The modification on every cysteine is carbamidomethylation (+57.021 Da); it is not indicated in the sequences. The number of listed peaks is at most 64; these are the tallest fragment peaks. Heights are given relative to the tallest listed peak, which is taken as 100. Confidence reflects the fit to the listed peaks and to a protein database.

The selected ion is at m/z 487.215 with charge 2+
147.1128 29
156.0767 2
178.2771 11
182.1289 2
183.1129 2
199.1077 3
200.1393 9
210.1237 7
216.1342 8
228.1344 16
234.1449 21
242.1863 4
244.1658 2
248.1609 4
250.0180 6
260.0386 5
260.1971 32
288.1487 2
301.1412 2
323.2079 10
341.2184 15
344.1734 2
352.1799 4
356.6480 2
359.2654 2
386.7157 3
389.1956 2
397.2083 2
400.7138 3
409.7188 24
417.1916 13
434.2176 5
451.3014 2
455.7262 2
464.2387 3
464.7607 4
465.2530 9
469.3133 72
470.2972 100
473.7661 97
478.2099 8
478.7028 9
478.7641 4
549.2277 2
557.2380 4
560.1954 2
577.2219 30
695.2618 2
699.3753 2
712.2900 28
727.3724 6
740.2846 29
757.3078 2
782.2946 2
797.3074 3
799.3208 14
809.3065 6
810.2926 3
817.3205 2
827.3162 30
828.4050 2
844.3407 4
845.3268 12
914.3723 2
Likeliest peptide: RMECYSK
Estimated confidence: 99%
PTMs: only the fixed ones
Monoisotopic mass: 972.4157 Da
Cleavages seen: 6 of 6
Precursor neutral mass: 972.415 Da
Order not fixed by the main ion series: none
Assigned peaks:
147.11,y1
216.13,y2-H2O
234.14,y2
288.15,b2
389.20,a3
397.21,y3
417.19,b3
478.21,precursor-H2O++
478.70,precursor-NH3++
549.23,a4
557.24,y4
560.20,b4-NH3
577.22,b4
712.29,a5
740.28,b5
799.32,a6
809.31,b6-H2O
810.29,b6-NH3
817.32,y6
827.32,b6

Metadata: Species listed for the study: Homo sapiens and Mus musculus. The sample: genotype: JMJD5 wild type. The enzyme used for digestion was trypsin. How were the spectra acquired? On Orbitrap Fusion Lumos, using HCD.